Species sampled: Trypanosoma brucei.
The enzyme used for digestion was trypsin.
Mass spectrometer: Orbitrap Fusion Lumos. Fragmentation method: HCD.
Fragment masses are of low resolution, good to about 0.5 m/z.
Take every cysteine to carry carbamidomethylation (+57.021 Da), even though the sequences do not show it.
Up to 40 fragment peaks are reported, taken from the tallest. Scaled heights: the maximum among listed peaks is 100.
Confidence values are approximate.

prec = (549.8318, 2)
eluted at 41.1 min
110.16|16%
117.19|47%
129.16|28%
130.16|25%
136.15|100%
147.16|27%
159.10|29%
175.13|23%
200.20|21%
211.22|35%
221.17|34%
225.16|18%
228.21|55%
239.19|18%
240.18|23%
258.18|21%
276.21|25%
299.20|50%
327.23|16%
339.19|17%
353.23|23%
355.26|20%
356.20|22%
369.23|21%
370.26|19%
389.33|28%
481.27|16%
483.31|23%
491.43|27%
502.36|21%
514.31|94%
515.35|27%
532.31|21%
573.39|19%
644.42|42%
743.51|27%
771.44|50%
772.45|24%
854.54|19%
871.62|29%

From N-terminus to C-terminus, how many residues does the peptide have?
It contains 10 residues.

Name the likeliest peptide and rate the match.
VQQVAALIEK
Estimated confidence: high, 99%

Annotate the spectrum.
y1-H2O = 129.16 | y1 = 147.16 | a2 = 200.20 | b2-NH3 = 211.22 | b2 = 228.21 | y2-H2O = 258.18 | y2 = 276.21 | b3-NH3 = 339.19 | b3 = 356.20 | y3 = 389.33 | y4 = 502.36 | y5 = 573.39 | y6 = 644.42 | y7 = 743.51 | y8-NH3 = 854.54 | y8 = 871.62